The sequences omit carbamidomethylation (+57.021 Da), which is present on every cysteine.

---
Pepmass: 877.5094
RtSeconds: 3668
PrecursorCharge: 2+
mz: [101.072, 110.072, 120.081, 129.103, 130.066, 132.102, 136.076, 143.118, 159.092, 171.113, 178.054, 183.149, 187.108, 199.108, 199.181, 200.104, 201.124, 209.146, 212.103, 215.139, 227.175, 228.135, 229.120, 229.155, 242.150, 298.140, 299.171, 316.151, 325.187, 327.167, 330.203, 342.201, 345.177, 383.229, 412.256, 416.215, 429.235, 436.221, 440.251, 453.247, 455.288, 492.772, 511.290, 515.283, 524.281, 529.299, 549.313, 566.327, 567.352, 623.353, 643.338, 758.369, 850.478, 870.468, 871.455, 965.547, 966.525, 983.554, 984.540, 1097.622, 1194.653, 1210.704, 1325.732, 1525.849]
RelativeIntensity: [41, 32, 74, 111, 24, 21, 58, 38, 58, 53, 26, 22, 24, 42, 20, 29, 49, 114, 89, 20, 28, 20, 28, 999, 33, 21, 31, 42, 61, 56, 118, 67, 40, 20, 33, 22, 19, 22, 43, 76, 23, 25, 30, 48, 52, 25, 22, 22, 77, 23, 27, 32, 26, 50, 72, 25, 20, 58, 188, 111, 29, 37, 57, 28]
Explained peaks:
132.102 y1 +L
229.155 y2 +P
330.203 y3 +T
345.177 b3 +KSE
416.215 b4 +A
515.283 b5 +V
643.338 b6 +Q
758.369 b7 +D
871.455 b8 +L
984.540 b9 +L
492.772 b9 2+
1097.622 b10 +L
549.313 b10 2+
1210.704 b11 +L
1325.732 b12 +D
1525.849 b14 +VT
199.108 b2-NH3
327.167 b3-H2O
966.525 b9-H2O
143.118 int. AV-CO
171.113 int. AV
199.181 int. LL-CO
201.124 int. VT
227.175 int. LL
228.135 int. VQ
229.120 int. DL
298.140 int. DVT-H2O
299.171 int. AVQ
316.151 int. DVT
342.201 int. DLL
429.235 int. LDVT
455.288 int. DLLL
101.072 imm. Q
Putative peptide: KSEAVQDLLLLDVTPL 0.90
PTMs: none | Molecular formula: C79H136N18O26 | Calculated monoisotopic mass: 1752.9873 Da | Explained intensity: 64% | Observed mass: 1753.004 Da | Cleavage: one end was not made by the enzyme

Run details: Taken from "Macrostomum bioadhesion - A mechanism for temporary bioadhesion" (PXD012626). Taxon: Macrostomum lignano. Sample details: strain: DV1; material: tail tissue; extract: deglycosylated. Digested with Lys-N. Data were collected with HCD fragmentation on Q Exactive.